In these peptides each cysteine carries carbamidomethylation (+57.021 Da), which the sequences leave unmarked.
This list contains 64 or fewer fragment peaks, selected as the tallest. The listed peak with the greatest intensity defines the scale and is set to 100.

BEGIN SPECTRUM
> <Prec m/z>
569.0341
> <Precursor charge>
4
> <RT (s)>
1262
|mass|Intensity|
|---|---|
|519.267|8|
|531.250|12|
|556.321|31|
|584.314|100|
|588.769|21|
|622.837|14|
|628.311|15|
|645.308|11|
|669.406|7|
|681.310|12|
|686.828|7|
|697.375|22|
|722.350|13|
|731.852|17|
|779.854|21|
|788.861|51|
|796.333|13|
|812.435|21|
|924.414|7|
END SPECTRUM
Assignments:
y9^2+ 531.250
a6 556.321
b6 584.314
y10^2+ 588.769
y11^2+ 645.308
y6 681.310
y12-H2O^2+ 686.828
y13-H2O^2+ 722.350
y14-H2O^2+ 779.854
y14^2+ 788.861
y7 796.333
b8 812.435
y8 924.414
Best candidate: AIRDGAIDATIDHKN[+0.9840]GCMVSK - fairly confident
PTMs: deamidation on N15
Elemental formula: C93H157N29O33S2
Theoretical neutral mass: 2272.0940 Da
Error: +5.8 ppm
Explained intensity: 79%
Bonds covered: 9 of 20
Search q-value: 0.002
Neutral mass: 2272.107 Da

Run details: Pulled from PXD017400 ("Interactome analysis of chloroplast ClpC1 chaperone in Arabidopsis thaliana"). Sample source (organism): Arabidopsis thaliana. For digestion, trypsin was used. Run on Q Exactive.